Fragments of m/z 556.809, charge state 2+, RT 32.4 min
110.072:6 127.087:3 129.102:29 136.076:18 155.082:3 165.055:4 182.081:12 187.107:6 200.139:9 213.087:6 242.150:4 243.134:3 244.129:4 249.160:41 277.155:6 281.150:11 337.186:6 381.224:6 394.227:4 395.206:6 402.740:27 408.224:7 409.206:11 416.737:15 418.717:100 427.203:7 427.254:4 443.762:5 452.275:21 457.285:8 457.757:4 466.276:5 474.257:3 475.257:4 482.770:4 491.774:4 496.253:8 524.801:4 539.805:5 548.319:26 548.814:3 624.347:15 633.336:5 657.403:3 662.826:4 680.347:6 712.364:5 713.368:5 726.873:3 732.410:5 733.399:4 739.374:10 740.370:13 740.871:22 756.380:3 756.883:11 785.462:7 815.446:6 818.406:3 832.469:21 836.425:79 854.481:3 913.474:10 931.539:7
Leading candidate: AKYKNQVVY - 98%
PTMs: none | Chemical formula: C52H81N13O14 | Intensity explained: 18% | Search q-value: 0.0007 | Neutral mass: 1111.603 Da | Stretches of unproven order: A1-K2, Y3-Q6
Matched peaks:
110.072 6 n/a
127.087 3 n/a
129.102 29 n/a
136.076 18 immonium Y
155.082 3 n/a
165.055 4 n/a
182.081 12 y1
187.107 6 n/a
200.139 9 b2
213.087 6 n/a
242.150 4 n/a
243.134 3 n/a
244.129 4 n/a
249.160 41 n/a
277.155 6 n/a
281.150 11 y2
337.186 6 n/a
381.224 6 n/a
394.227 4 n/a
395.206 6 n/a
402.740 27 n/a
408.224 7 b7-NH3 2+
409.206 11 n/a
416.737 15 b7 2+
418.717 100 n/a
427.203 7 n/a
427.254 4 n/a
443.762 5 n/a
452.275 21 n/a
457.285 8 n/a
457.757 4 b8-NH3 2+
466.276 5 b8 2+
474.257 3 n/a
475.257 4 n/a
482.770 4 n/a
491.774 4 n/a
496.253 8 n/a
524.801 4 n/a
539.805 5 n/a
548.319 26 n/a
548.814 3 n/a
624.347 15 n/a
633.336 5 n/a
657.403 3 n/a
662.826 4 n/a
680.347 6 n/a
712.364 5 n/a
713.368 5 n/a
726.873 3 n/a
732.410 5 n/a
733.399 4 b6
739.374 10 n/a
740.370 13 n/a
740.871 22 n/a
756.380 3 n/a
756.883 11 n/a
785.462 7 n/a
815.446 6 b7-NH3
818.406 3 n/a
832.469 21 b7
836.425 79 n/a
854.481 3 n/a
913.474 10 y7
931.539 7 b8
Further peaks fit a co-eluting peptide: YIPDKTGRY (2+), giving b2 277.155, y3 395.206, y4 496.253, y5 624.347, y6 739.374, y7 836.425

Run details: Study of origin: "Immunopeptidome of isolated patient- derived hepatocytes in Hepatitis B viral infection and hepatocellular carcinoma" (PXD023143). In terms of species, the sample is from Homo sapiens. Conditions of this sample: extract: HLA-I bound peptides (immunoprecipitation). These are peptides measured without any protease digest. Acquisition: HCD on Orbitrap Fusion Lumos.